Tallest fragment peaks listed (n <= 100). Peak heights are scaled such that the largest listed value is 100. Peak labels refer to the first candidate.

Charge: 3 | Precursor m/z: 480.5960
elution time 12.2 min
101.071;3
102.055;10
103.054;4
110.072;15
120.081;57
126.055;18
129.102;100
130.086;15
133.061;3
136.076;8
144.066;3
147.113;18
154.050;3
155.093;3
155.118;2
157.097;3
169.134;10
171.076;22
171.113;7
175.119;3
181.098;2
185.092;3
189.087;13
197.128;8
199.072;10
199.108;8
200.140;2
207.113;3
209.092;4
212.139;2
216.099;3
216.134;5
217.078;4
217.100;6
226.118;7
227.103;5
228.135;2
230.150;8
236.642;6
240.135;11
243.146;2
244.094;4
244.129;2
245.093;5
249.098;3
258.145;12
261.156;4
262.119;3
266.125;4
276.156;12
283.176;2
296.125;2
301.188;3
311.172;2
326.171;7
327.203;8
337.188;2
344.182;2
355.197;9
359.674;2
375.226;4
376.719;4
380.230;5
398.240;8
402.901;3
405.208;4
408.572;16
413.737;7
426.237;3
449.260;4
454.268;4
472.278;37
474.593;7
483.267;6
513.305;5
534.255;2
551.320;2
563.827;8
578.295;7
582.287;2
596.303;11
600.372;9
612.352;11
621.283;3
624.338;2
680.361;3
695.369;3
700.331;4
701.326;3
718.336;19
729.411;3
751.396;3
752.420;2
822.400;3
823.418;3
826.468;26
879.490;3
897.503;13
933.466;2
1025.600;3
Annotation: 147.113 -> y1, 276.156 -> y2, 375.226 -> y3, 472.278 -> y4, 236.642 -> y4++, 600.372 -> y5, 729.411 -> y6, 826.468 -> y7, 413.737 -> y7++, 897.503 -> y8, 449.260 -> y8++, 1025.600 -> y9, 513.305 -> y9++, 563.827 -> y10++, 612.352 -> y11++, 408.572 -> y11+++, 217.078 -> b2, 129.102 -> y1-H2O, 130.086 -> y1-NH3, 258.145 -> y2-H2O, 454.268 -> y4-H2O, 879.490 -> y8-H2O, 199.072 -> b2-H2O, 296.125 -> b3-H2O, 596.303 -> b6-H2O, 822.400 -> b8-H2O, 102.055 -> a1, 189.087 -> a2, 474.593 -> precursor-H2O+++, 283.176 -> internal-TKA-H2O, 301.188 -> internal-TKA, 326.171 -> internal-PVE, 327.203 -> internal-PTK, 337.188 -> internal-PEK-H2O, 355.197 -> internal-PEK, 398.240 -> internal-PTKA, 426.237 -> internal-KAPE, 551.320 -> internal-PEKPV, 624.338 -> internal-PTKAPE, 680.361 -> internal-PEKPVE
Proposed peptide: ESPTKAPEKPVEK, almost certain
Modifications: none
Formula: C63H106N16O22
Calculated mass: 1438.7668 Da
Share of listed intensity explained: 55%
Cleavages seen: 11 of 12
Source protein: Microtubule-associated protein futsch,Electromotor neuron-associated protein 2 (MEDL_48354, A0A8S3TQ29)
Residues: 565-577
Stretches of unproven order: E1-S2

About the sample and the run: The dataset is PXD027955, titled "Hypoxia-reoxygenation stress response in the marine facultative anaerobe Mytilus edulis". The specimen is from Mytilus edulis. Conditions of this sample: material: digestive gland mitochondria; extract: phosphoprotein enrichment; treatment: normoxic control. Peptides were generated by digestion with trypsin. Mass spectrometer: Q Exactive.